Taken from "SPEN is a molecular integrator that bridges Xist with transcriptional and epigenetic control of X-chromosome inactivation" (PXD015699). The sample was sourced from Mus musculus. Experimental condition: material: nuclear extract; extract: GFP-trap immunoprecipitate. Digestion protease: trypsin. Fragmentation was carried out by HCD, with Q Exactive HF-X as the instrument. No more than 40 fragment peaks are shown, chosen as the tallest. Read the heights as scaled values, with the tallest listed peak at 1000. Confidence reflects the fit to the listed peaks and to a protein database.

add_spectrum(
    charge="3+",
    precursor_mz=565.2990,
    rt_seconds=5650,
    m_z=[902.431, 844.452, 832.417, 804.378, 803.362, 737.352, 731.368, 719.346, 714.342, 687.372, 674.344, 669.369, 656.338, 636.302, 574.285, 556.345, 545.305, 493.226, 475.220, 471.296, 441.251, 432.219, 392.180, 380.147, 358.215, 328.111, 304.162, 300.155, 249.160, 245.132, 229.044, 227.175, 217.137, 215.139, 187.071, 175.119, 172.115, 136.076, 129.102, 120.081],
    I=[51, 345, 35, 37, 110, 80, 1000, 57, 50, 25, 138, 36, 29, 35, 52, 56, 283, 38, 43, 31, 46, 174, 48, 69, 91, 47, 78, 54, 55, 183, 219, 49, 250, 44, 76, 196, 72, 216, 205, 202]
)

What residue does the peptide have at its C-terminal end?
Arginine, symbol R.

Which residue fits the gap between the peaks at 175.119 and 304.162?
Gap of 129.043 observed, consistent with residue mass 129.043 for glutamate (E).

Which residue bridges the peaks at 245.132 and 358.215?
It works out to 113.083, which fits leucine or isoleucine (L/I) (residue mass 113.084).

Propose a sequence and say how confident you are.
  MLLYDTLLGELQER, probability 99%

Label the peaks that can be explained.
y6 731.368; y7 844.452; y4 545.305; a2 217.137; imm. Y 136.076; y1 175.119; b2 245.132; y3 432.219; y5 674.344; b3 358.215; b6 737.352; y2 304.162; internal-GE 187.071; internal-YDT 380.147; b6-H2O 719.346; internal-LGE 300.155; y6-NH3 714.342; internal-LL 227.175; internal-LYD 392.180; internal-TL 215.139; internal-LYDT 493.226; b5 636.302; y5-H2O 656.338

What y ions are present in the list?
y1, y2, y3, y4, y5, y6 and y7.

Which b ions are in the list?
b2, b3, b5 and b6.